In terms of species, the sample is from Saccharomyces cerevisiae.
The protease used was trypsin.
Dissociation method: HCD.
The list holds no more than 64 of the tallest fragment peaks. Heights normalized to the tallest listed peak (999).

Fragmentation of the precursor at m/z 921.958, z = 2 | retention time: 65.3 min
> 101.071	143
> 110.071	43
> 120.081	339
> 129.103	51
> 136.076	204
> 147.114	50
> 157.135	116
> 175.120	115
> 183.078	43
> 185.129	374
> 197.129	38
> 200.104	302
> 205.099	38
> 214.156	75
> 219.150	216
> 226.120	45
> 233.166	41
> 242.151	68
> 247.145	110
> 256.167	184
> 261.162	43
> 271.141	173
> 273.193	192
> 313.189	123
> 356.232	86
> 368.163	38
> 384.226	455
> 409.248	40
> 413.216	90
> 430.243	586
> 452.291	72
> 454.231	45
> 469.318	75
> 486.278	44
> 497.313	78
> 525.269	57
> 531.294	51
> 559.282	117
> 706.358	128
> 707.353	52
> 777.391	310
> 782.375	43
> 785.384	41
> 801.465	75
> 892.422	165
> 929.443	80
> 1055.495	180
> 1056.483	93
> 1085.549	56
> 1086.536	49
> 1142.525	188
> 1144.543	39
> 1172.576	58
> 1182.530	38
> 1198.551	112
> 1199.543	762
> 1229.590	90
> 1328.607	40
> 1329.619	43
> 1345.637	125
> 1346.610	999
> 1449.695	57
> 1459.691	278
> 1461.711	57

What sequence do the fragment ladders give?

The precursor at m/z 921.958 with charge 2+ has a neutral mass of 1841.901 Da.

y series, reading in from the C-terminus, initial value water plus a proton (19.018):
y1 175.120: +156.102 = R
y? 430.243: +255.123 = a gap of unknown composition
y? 559.282: +129.039 = E
y? 706.358: +147.076 = F
y? 777.391: +71.033 = A
y? 892.422: +115.031 = perhaps D
y? 1055.495: +163.073 = Y
y? 1142.525: +87.030 = S
y? 1199.543: +57.018 = G
y? 1346.610: +147.067 = F
y? 1459.691: +113.081 = L/I
From the last y ion to the whole peptide (MH+): 383.22 = a gap of unknown composition

b ladder, starting at 1.007 for a proton, read from the N-terminus:
b2 185.129: +184.122 = possibly A + L/I
b3 256.167: +71.038 = A
b4 384.226: +128.059 = Q
b5 497.313: +113.087 = L/I

Sequence with mass gaps: (184.122 Da)AQLFGSY(115.031 Da)AFE(255.123 Da)R. L = Leu or Ile.

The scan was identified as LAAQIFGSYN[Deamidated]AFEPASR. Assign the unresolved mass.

LA weighs 184.121, for the gap of 184.122.
N[Deamidated] weighs 115.027, for the gap of 115.031.
PAS weighs 255.122, for the gap of 255.123.
Calculated mass 1841.895 Da; observed 1841.901 Da.

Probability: 99%
Peaks accounted for: 175.12 -> y1; 430.24 -> y4; 559.28 -> y5; 706.36 -> y6; 777.39 -> y7; 892.42 -> y8; 1055.50 -> y9; 1142.53 -> y10; 1199.54 -> y11; 1346.61 -> y12; 1459.69 -> y13; 185.13 -> b2; 256.17 -> b3; 384.23 -> b4; 497.31 -> b5; 413.22 -> y4-NH3; 1328.61 -> y12-H2O; 785.38 -> y14-H2O 2+; 157.14 -> a2; 356.23 -> a4; 469.32 -> a5; 200.10 -> internal-AQ; 205.10 -> internal-FG; 214.16 -> internal-QI-CO; 233.17 -> internal-IF-CO; 242.15 -> internal-QI; 261.16 -> internal-IF; 271.14 -> internal-AAQ; 313.19 -> internal-AQI; 101.07 -> Imm-Q; 120.08 -> Imm-F; 136.08 -> Imm-Y; 1329.62 -> y12-H2O iso1